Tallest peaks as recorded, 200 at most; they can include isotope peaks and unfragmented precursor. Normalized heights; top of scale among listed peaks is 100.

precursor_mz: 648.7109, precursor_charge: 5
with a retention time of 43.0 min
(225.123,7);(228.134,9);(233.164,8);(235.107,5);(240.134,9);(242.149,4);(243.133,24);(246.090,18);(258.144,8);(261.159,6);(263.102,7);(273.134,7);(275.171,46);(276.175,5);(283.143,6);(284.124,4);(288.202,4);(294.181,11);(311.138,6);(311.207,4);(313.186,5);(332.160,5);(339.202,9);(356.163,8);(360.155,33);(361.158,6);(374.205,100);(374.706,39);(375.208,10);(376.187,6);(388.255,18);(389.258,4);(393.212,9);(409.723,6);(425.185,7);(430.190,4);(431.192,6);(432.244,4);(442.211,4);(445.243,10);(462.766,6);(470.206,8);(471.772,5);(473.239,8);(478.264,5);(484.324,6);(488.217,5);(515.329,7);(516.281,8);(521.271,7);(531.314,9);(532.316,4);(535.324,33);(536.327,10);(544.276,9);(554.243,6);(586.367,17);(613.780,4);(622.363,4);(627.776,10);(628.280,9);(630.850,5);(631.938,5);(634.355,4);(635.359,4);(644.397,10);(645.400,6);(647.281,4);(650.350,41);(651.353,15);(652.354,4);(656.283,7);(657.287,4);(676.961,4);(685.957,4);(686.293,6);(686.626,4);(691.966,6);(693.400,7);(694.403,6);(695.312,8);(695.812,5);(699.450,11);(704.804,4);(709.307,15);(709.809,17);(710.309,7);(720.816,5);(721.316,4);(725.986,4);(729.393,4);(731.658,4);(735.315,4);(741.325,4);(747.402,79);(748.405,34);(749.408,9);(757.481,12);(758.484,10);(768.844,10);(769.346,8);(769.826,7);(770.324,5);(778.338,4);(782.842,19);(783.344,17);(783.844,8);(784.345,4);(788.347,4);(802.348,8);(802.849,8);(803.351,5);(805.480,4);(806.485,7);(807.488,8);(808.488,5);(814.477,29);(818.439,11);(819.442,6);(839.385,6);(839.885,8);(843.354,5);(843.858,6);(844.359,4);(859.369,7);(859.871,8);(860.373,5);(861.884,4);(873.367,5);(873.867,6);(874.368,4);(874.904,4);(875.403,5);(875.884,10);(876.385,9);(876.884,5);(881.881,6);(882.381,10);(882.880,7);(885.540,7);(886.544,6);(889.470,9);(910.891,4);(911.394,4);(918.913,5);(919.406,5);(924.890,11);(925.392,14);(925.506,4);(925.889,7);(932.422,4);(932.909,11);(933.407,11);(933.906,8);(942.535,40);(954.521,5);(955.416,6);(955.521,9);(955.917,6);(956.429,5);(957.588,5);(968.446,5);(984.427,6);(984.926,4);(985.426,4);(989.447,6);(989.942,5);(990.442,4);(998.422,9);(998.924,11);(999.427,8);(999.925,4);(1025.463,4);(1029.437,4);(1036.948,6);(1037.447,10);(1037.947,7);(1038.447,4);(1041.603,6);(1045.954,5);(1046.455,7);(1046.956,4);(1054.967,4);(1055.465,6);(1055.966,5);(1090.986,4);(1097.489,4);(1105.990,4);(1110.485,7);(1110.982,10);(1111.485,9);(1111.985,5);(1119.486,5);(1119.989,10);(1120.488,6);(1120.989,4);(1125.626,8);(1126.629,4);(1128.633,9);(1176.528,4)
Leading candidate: EIMNWGSYMHSHGLHFYFLAAPDFIAGK
ID confidence: fairly confident
Modified residues: none; Formula: C153H211N37O38S2; Calculated mass: 3238.5157 Da; Precursor error: +0.7 ppm; Intensity explained: 48%; Bonds covered: 11 of 27; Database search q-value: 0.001; Protein: F420-non-reducing hydrogenase subunit A (mvhA, Q50783); Residues: 96-123; Taxon: Methanothermobacter thermautotrophicus; Residues the ladder does not order: E1-I2, M3-N4, W5-Y17, A26-K28
Fragment annotation:
y7²⁺	374.205
y7	747.402
y3	275.171
y6	650.350
y7²⁺ isotope	374.706
y7 isotope	748.405
PDF internal	360.155
y5	535.324
b2	243.133
MN internal	246.090
y4	388.255
y6 isotope	651.353
y8	818.439
y5 isotope	536.327
y7²⁺ 2nd isotope	375.208
b17-NH3²⁺	1037.447
b18-H2O²⁺ isotope	1110.982
b15-NH3²⁺	882.381
y9²⁺	445.243
b18²⁺ isotope	1119.989
PDFIA internal	544.276
y7 2nd isotope	749.408
y9	889.470
b18-H2O²⁺ 2nd isotope	1111.485
AAP internal	240.134
b4-H2O	470.206
b3-H2O	356.163
y3-NH3	258.144
FL-CO internal	233.164
PDFI internal	473.239
b18-H2O²⁺	1110.485
b5-H2O	656.283
DF internal	263.102
b15-NH3²⁺ isotope	882.880
b17²⁺ isotope	1046.455
b2-H2O	225.123
b17-NH3²⁺ isotope	1037.947
PDF internal isotope	361.158
DFI internal	376.187
b17-H2O²⁺	1036.948
b16-H2O²⁺	955.416
APDF internal	431.192
b15-H2O²⁺	881.881
FL internal	261.159
b18²⁺ 2nd isotope	1120.488
FY-CO internal	283.143
y8²⁺	409.723
y8 isotope	819.442
FY internal	311.138
b16-H2O²⁺ isotope	955.917
b18²⁺	1119.486
DF-CO internal	235.107
y3 isotope	276.175
b18-H2O²⁺ 3rd isotope	1111.985
b17²⁺	1045.954
b4	488.217
b17²⁺ 2nd isotope	1046.956
b5-H2O isotope	657.287
y7-H2O	729.393
b17-NH3²⁺ 2nd isotope	1038.447
APD internal	284.124
IAG internal	242.149
y6 2nd isotope	652.354
y4 isotope	389.258
b18²⁺ 3rd isotope	1120.989

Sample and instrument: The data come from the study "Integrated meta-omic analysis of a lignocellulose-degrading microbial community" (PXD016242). Cleaved with trypsin. Run on Q Exactive, fragmented with HCD.